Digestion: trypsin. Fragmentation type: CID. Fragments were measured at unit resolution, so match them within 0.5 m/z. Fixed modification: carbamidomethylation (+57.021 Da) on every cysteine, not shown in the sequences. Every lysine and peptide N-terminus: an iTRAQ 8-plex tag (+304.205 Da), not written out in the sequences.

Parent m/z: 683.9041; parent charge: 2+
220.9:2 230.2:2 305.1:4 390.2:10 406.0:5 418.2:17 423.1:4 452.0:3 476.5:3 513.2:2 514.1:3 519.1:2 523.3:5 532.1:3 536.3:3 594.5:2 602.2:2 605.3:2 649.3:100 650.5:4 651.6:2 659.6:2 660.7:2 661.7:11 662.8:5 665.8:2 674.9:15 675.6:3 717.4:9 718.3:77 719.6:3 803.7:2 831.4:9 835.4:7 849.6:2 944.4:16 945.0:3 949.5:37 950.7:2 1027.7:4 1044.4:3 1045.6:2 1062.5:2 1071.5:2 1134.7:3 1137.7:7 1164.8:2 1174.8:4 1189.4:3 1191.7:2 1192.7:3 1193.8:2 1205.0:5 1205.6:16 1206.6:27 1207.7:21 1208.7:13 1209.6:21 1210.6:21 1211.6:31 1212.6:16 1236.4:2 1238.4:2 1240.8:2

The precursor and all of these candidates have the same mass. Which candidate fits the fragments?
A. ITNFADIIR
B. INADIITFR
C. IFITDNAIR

The answer is B.

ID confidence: very high, 99%
Assignments: 305.1: y2-NH3 | 390.2: a1 | 418.2: b1 | 423.1: y3 | 536.3: y4 | 649.3: y5 | 650.5: y5 isotope | 674.9: p-H2O(2+) | 718.3: b4 | 831.4: b5 | 835.4: y7 | 944.4: b6 | 949.5: y8 | 1027.7: b7-H2O | 1045.6: b7 | 1192.7: b8 | 1193.8: b8 isotope